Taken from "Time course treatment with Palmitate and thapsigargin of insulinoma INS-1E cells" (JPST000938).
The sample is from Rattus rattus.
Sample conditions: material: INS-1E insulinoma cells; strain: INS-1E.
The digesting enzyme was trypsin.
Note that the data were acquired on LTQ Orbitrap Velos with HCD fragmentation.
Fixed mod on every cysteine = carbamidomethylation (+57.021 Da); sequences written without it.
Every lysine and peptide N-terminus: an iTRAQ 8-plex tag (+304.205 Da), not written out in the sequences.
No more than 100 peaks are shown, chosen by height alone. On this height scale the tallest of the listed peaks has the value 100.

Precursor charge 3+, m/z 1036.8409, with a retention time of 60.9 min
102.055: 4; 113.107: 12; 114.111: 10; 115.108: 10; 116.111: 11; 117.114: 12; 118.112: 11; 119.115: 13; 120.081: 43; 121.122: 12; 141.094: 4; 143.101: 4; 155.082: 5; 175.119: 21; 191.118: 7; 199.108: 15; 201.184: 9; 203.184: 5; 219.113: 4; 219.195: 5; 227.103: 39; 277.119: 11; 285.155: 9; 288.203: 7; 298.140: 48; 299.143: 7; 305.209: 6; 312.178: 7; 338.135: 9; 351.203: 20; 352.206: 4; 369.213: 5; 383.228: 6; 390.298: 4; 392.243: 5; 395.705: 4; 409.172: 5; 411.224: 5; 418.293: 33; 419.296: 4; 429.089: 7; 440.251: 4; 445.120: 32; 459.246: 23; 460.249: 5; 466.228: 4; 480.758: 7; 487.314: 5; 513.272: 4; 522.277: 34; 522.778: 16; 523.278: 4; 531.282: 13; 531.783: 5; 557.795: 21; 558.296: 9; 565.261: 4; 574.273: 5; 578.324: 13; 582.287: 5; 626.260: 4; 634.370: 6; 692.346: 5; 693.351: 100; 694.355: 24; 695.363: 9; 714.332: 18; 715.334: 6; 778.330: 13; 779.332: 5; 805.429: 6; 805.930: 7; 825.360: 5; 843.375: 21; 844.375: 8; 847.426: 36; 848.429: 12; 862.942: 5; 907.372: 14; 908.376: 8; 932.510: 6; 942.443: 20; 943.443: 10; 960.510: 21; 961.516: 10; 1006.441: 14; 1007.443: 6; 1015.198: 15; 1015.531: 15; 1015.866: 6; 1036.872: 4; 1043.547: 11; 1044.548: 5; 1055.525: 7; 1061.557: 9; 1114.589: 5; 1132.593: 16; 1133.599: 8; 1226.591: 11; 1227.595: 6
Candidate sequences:
1. ICDPGLTAFEPEALGNLVEGM(ox)DFHR | 0.99
Mods: oxidation on M21 | Formula: C129[13C]7H210N35[15N]O43S2 | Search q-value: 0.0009 | Protein match: Calcium/calmodulin-dependent protein kinase type II subunit delta (Camk2d, P15791) | Measured neutral mass: 3107.501 Da
Peak identities:
102.06: Imm-E
113.11: reporter
114.11: reporter
115.11: reporter
116.11: reporter
117.11: reporter
118.11: reporter
119.12: reporter
121.12: reporter
175.12: y1
285.16: int. LGN
298.14: int. PEA
299.14: int. PEA isotope
305.21: whole tag
312.18: y2
369.21: int. PGLT
390.30: a1
411.22: int. PEAL
418.29: b1
419.30: b1 isotope
440.25: int. PGLTA
459.25: y3
460.25: y3 isotope
574.27: y4
578.32: b2
582.29: int. PEALGN
693.35: b3
694.36: b3 isotope
695.36: b3 2nd isotope
714.33: y6-CH4SO
715.33: y6-CH4SO isotope
778.33: y6
779.33: y6 isotope
843.38: y7-CH4SO
844.38: y7-CH4SO isotope
847.43: b5
848.43: b5 isotope
907.37: y7
908.38: y7 isotope
932.51: a6
942.44: y8-CH4SO
943.44: y8-CH4SO isotope
960.51: b6
961.52: b6 isotope
1006.44: y8
1007.44: y8 isotope
1043.55: b7-H2O
1044.55: b7-H2O isotope
1055.53: y9-CH4SO
1061.56: b7
1114.59: b8-H2O
1132.59: b8
1133.60: b8 isotope
1226.59: y11-CH4SO
1227.60: y11-CH4SO isotope